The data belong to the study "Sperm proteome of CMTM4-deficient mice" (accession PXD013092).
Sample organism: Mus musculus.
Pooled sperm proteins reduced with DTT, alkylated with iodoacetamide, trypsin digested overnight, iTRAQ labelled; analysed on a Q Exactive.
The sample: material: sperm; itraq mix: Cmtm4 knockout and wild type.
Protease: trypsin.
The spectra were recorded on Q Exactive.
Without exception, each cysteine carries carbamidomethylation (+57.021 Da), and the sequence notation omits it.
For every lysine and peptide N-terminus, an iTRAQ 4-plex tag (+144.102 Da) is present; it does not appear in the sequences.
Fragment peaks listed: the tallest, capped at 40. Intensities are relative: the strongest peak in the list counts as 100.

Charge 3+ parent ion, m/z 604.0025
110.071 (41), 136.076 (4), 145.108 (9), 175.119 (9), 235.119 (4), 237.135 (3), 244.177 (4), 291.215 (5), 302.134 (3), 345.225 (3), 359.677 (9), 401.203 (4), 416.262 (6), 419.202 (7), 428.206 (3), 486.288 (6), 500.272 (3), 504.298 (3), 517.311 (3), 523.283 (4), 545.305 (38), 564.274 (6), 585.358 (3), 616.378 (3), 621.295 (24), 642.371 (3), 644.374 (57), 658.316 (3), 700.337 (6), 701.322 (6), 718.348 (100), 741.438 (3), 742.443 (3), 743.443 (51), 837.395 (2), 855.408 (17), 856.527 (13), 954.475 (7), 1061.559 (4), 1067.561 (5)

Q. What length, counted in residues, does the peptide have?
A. 17 amino acid residues.

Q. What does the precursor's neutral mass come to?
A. Taking the proton mass 1.00728 off the m/z and then multiplying by 3 gives 1808.986 Da.

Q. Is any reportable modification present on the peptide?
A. No modifications to list.

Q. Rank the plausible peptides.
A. VTAEVVLVHPGGGSTSR
Confidence: firm, 99%

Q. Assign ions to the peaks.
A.
110.071 imm(H)
145.108 cleaved tag
175.119 y1
235.119 int(HP)
237.135 int(VH)
244.177 b1
302.134 int(TAE)
345.225 b2
359.677 y8^2+
401.203 int(TAEV)
416.262 b3
419.202 y9-H2O^2+
428.206 y9^2+
517.311 a4
545.305 b4
564.274 y6
616.378 a5
621.295 y7
644.374 b5
700.337 y8-H2O
701.322 y8-NH3
718.348 y8
743.443 b6
837.395 y9-H2O
855.408 y9
856.527 b7
954.475 y10
1067.561 y11

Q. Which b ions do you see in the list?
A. b1, b2, b3, b4, b5, b6 and b7.

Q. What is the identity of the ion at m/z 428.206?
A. m/z 428.206 is assigned as y9^2+, that is, the last 9 residues (HPGGGSTSR), charge 2+.

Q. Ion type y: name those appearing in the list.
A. y1, y6, y7, y8, y9, y10 and y11.

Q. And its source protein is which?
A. Dolichyl-diphosphooligosaccharide--protein glycosyltransferase subunit 1 (Rpn1, Q91YQ5), residues 50 to 66.